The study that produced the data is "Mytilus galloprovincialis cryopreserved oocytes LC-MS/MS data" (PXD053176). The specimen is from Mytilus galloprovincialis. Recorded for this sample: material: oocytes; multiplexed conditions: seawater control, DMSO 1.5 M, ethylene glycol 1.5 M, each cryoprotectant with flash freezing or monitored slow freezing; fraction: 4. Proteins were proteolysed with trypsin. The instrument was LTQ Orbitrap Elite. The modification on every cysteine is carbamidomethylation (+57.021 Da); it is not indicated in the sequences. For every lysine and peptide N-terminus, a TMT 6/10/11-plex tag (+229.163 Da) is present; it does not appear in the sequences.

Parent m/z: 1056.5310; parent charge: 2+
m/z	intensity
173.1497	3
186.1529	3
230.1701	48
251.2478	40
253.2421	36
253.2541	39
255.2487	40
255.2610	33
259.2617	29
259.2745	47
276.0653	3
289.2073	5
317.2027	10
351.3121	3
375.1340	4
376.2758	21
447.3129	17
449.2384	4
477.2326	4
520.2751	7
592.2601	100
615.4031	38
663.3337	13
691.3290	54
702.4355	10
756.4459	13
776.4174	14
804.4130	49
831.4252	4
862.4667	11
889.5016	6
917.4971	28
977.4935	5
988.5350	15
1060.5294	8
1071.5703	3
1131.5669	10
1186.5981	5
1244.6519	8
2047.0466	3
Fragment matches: [(230.17, "whole tag"), (276.07, "int(CD)"), (289.21, "a1"), (317.20, "b1"), (375.13, "int(CDV)"), (376.28, "y1"), (447.31, "y2"), (449.24, "a2"), (477.23, "b2"), (592.26, "b3"), (615.40, "y4"), (663.33, "a4"), (691.33, "b4"), (702.44, "y5"), (776.42, "a5"), (804.41, "b5"), (862.47, "y6"), (889.50, "a6"), (917.50, "b6"), (977.49, "y7"), (988.54, "b7"), (1060.53, "y8-CH4SO"), (1071.57, "b8-CH4SO"), (1131.57, "y9-CH4SO"), (1186.60, "b9-CH4SO"), (1244.65, "y10-CH4SO")]
Likeliest peptide: SCDVILAM(ox)DCSPAAK - 99%
Modified residues: oxidation on M8
Protein match: Vitellogenin (MGAL_10B083961, A0A8B6F3S5)
Protein positions: 2280-2294
Species: Mytilus galloprovincialis
Neutral mass: 2111.047 Da
Residues the ladder does not order: P12-A13